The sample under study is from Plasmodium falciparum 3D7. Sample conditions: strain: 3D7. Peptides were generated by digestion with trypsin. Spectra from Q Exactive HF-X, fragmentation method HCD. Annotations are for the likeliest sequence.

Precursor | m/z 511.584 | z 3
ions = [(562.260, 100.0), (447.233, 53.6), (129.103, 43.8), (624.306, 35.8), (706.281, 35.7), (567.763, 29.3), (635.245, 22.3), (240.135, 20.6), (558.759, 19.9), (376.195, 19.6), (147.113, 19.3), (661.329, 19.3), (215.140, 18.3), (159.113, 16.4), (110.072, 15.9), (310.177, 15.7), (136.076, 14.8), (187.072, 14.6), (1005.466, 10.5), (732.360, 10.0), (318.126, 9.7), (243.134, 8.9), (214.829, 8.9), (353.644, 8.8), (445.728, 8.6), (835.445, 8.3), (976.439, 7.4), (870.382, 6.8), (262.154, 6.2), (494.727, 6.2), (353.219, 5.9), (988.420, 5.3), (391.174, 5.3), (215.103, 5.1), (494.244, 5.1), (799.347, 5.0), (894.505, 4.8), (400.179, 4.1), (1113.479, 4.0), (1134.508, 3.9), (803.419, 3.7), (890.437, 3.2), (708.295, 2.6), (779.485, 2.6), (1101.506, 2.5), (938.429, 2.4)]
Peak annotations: immonium H 110.072; y1-H2O 129.103; immonium Y 136.076; y1 147.113; b2 187.072; y2 310.177; y7^2 445.728; y3 447.233; y8-H2O^2 494.244; y8-NH3^2 494.727; y9-H2O^2 558.759; y9^2 567.763; y10^2 624.306; y6 803.419; y7 890.437; y8 1005.466; y9 1134.508
Peptide candidates:
#1 EGVLEDSNKNHYK	99%
Mods: none
Calculated monoisotopic mass: 1531.7267 Da
Explained intensity: 45%
Cleavages seen: 9 of 12
Protein: Heat shock protein 90, putative (PF3D7_1118200, Q8III6)
Position in protein: 613-625
Taxon: Plasmodium falciparum
Measured neutral mass: 1531.730 Da
Residues whose order the peaks leave open: E1-G2, N8-N10